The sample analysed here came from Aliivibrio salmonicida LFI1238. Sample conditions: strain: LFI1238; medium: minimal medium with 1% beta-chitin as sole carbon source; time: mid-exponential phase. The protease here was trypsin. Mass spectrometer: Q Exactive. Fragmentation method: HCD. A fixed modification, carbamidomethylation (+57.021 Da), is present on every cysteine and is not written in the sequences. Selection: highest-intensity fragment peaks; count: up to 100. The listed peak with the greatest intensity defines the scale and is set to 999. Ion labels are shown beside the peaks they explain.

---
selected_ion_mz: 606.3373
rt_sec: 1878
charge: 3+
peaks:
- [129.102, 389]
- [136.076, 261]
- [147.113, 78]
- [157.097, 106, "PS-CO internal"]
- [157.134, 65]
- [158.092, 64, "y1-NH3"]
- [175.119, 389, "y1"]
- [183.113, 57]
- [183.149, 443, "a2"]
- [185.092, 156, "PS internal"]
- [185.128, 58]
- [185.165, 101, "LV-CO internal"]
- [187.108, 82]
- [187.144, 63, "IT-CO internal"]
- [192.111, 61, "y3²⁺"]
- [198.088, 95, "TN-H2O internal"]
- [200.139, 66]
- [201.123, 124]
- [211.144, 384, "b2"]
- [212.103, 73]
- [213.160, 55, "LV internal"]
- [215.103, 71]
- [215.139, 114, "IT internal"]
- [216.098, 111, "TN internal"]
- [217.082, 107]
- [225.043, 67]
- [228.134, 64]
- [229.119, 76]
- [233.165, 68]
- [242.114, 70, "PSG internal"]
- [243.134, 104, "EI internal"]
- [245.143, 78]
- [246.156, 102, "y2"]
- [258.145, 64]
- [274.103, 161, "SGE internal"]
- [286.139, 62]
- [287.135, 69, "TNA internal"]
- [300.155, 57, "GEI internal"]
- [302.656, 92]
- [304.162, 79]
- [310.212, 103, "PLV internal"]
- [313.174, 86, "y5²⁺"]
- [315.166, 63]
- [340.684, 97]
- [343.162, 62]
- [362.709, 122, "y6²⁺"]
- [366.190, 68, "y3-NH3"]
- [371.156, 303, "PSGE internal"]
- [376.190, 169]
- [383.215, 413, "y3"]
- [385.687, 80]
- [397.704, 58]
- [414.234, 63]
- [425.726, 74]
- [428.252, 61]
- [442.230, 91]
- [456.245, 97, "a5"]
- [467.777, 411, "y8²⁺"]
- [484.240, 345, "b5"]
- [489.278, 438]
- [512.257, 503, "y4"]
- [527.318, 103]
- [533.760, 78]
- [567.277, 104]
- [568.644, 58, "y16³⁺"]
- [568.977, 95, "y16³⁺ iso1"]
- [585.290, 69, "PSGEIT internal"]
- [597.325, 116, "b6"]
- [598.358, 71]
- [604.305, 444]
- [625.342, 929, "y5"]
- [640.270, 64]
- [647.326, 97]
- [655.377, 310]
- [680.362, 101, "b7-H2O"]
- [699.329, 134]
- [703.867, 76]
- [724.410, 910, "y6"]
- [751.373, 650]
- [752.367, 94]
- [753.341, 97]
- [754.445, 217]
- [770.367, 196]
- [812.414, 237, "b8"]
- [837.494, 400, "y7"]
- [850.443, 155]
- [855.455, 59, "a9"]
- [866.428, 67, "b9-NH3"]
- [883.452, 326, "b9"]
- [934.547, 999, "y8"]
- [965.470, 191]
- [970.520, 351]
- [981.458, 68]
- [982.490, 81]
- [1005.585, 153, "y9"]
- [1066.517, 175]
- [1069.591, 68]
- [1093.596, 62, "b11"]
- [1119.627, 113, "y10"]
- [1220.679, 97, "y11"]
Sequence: IPSGEITNAPLVLEHAR
Estimated confidence: 0.99
Precursor error: +3.2 ppm | Explained intensity: 58% | From protein: N-acetylneuraminic acid synthase (VSAL_I0169, B6EPC6) | Residues: 117-133 | Order not shown by the fragments: S3-E5